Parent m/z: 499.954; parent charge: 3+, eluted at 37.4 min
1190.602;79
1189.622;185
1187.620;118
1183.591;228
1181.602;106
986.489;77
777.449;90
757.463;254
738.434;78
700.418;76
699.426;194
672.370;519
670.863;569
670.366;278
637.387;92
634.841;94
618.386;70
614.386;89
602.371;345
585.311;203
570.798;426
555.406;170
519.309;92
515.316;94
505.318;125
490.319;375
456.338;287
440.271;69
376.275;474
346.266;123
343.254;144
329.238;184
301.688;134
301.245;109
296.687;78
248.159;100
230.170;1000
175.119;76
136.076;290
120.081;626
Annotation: none made
Proposed sequence: unidentified

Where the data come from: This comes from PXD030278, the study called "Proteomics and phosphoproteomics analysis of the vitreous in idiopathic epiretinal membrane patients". Material from Homo sapiens was analysed. Enzyme: trypsin. The spectra come from Orbitrap Exploris 480, and fragmentation was by HCD.